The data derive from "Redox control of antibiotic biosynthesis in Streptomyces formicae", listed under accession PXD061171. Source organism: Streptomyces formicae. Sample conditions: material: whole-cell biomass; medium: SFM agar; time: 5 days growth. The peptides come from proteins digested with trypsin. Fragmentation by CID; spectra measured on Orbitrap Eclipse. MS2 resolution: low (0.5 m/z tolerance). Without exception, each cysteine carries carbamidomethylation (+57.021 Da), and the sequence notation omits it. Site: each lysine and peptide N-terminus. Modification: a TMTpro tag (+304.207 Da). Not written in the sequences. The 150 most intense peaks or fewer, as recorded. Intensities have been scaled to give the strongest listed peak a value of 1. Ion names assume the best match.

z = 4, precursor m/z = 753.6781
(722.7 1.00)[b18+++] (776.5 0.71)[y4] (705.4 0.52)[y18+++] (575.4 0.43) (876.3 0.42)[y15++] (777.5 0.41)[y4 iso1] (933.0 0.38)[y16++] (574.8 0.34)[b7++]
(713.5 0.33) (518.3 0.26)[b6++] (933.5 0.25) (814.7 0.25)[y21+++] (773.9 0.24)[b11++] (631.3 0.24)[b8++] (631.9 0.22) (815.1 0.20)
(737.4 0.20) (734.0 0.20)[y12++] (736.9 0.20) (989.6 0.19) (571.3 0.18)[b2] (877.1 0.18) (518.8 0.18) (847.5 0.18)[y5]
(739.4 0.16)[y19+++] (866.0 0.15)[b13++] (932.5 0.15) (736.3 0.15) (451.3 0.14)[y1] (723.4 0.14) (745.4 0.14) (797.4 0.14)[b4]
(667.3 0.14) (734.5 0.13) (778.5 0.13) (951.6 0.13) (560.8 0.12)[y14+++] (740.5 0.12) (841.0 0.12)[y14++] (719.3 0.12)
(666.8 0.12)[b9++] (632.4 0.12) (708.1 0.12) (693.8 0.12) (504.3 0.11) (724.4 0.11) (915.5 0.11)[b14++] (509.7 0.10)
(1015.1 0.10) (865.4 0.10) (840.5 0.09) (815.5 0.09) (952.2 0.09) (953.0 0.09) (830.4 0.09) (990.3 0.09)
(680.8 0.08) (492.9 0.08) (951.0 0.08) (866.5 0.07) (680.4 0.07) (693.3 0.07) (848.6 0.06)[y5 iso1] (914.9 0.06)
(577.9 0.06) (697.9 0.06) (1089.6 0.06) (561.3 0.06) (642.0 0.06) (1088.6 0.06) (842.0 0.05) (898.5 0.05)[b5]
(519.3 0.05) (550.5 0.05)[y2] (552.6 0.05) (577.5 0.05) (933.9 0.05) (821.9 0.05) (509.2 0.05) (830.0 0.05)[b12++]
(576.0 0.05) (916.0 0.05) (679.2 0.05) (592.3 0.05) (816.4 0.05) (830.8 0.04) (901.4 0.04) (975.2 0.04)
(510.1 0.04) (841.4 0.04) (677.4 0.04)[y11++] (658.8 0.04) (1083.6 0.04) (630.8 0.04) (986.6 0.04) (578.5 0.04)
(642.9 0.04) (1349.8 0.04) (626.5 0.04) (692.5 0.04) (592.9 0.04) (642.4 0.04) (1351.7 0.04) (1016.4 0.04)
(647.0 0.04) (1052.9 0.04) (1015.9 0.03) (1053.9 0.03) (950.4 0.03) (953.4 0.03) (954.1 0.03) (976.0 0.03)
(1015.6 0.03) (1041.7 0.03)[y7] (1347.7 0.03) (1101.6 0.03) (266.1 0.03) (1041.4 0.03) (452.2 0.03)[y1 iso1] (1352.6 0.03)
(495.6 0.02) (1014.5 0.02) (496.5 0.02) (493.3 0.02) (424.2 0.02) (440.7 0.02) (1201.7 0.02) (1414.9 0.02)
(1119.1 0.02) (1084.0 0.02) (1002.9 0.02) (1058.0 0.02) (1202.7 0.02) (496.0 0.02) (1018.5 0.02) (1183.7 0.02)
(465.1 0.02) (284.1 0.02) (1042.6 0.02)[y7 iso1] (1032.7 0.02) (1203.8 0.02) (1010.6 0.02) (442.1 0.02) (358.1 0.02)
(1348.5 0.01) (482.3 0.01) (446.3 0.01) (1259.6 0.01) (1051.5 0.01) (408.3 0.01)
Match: HEPETHLIANVLAVAAGHAPEVK
Probability correct: 99%
Elemental formula: C123[13C]14H221N33[15N]4O38; Theoretical neutral mass: 3010.6849 Da; Bonds covered: 16 of 22; Protein: UDP-glucose 4-epimerase (KY5_0697c, A0A291Q2J6); Position in protein: 180-202; Precursor neutral mass: 3010.683 Da